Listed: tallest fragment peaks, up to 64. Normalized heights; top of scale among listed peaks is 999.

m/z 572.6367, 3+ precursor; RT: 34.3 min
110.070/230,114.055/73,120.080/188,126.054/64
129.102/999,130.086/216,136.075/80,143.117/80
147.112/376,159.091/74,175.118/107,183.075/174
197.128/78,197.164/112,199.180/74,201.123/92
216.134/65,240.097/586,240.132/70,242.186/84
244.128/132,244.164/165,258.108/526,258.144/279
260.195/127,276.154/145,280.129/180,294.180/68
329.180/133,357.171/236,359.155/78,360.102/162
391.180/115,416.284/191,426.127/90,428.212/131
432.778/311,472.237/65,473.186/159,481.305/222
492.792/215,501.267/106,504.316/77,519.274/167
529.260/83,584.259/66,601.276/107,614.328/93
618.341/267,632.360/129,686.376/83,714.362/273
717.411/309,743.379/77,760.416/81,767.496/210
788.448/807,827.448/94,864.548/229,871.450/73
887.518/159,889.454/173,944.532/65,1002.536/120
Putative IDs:
- KIDDELIEQIKDEK (prob. 99%)
Modifications: none
Elemental formula: C74H126N18O28
Theoretical neutral mass: 1714.8989 Da
Matched intensity: 35%
Backbone bonds with an ion: 11 of 13
Measured neutral mass: 1714.888 Da
Stretches of unproven order: K1-I2
What each peak is:
| m/z | ion |
|---|---|
| 147.112 | y1 |
| 276.154 | y2 |
| 391.180 | y3 |
| 519.274 | y4 |
| 632.360 | y5 |
| 760.416 | y6 |
| 889.454 | y7 |
| 1002.536 | y8 |
| 242.186 | b2 |
| 472.237 | b4 |
| 601.276 | b5 |
| 714.362 | b6 |
| 827.448 | b7 |
| 129.102 | y1-H2O |
| 130.086 | y1-NH3 |
| 258.144 | y2-H2O |
| 501.267 | y4-H2O |
| 871.450 | y7-H2O |
| 614.328 | y10-NH3^2+ |
| 360.102 | int DDE |
| 473.186 | int IDDE |

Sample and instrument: Peptides were generated by digestion with trypsin. Instrument and fragmentation method: Orbitrap Exploris 480, HCD.